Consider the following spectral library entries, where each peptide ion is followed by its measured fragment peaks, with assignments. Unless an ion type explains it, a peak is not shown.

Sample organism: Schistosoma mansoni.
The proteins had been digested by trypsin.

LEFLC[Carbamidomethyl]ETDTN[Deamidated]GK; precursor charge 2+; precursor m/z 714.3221
102.055(18) [imm. E]
120.081(100) [imm. F]
129.102(86) [y1-H2O]
130.086(34) [y1-NH3]
133.043(18) [imm. C(cam)]
147.113(44) [y1]
204.134(28) [y2]
215.139(68) [a2]
243.133(90) [b2]
249.122(12) [int EF-CO]
277.118(11) [int EF]
290.080(13) [int C[Carbamidomethyl]E]
319.161(15) [y3]
390.203(16) [b3]
420.211(20) [y4]
535.231(11) [y5]
636.281(23) [y6]
765.325(19) [y7]
925.350(42) [y8]
1038.438(17) [y9]
P(correct): 99%

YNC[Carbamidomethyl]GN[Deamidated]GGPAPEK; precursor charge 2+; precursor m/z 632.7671
129.102(19) [y1-H2O]
130.086(6) [y1-NH3]
133.043(16) [imm. C(cam)]
136.076(100) [imm. Y]
147.112(19) [y1]
199.107(5) [int PE-CO]
227.102(6) [int PE]
261.087(18) [b2-NH3]
278.113(26) [b2]
355.198(5) [y3-H2O]
373.208(87) [y3]
438.147(5) [b3]
444.243(5) [y4]
598.318(9) [y6]
655.342(49) [y7]
770.364(40) [y8]
827.393(74) [y9]
987.417(60) [y10]
P(correct): 99%

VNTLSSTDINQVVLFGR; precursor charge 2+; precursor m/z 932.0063
175.119(5) [y1]
197.092(3) [b2-NH3]
201.124(3) [int LS]
214.119(20) [b2]
216.098(7) [int NT]
232.140(12) [y2]
297.156(21) [b3-H2O]
315.166(25) [b3]
379.209(13) [y3]
410.240(4) [b4-H2O]
492.293(25) [y4]
591.362(17) [y5]
690.430(10) [y6]
818.490(8) [y7]
1045.615(33) [y9]
1160.643(31) [y10]
1261.689(30) [y11]
1348.722(52) [y12]
1417.744(4) [y13-H2O]
1418.730(5) [y13-NH3]
1435.753(100) [y13]
1548.838(18) [y14]
1649.895(4) [y15]
P(correct): 99%